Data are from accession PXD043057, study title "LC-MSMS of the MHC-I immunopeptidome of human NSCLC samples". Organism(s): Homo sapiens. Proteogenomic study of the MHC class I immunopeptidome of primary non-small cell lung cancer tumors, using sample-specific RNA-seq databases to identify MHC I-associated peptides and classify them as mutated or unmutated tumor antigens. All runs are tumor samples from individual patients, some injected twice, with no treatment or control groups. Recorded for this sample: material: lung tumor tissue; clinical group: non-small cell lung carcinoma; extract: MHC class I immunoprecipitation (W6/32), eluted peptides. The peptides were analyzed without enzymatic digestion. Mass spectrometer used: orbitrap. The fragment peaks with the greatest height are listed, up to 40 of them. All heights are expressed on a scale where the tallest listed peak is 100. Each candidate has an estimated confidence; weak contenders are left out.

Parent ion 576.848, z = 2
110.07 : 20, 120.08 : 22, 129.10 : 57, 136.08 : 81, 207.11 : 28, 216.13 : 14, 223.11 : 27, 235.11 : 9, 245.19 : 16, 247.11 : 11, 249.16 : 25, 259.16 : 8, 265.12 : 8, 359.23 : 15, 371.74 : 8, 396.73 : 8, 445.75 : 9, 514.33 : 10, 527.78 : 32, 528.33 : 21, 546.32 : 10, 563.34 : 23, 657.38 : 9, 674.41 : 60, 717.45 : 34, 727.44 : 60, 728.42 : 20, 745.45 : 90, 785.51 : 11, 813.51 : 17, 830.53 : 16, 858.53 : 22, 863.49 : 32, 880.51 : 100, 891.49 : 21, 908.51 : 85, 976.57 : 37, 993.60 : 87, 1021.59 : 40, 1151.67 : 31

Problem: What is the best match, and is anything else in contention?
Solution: RFKNKAYLL
Confidence: confident, 99%

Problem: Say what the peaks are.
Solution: 120.08 imm(F), 136.08 imm(Y), 207.11 int(AY-CO), 235.11 int(AY), 245.19 y2, 445.75 b7-H2O 2+, 546.32 b4, 657.38 b5-NH3, 674.41 b5, 717.45 a6, 727.44 b6-H2O, 728.42 b6-NH3, 745.45 b6, 880.51 a7, 891.49 b7-NH3, 908.51 b7, 993.60 a8, 1021.59 b8

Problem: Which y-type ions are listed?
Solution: y2.

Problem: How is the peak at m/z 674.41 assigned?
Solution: Ion: b5. m/z: 674.41. Corresponds to the first 5 residues (RFKNK), charge 1+.

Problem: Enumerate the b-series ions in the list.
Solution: b4, b5, b6, b7 and b8.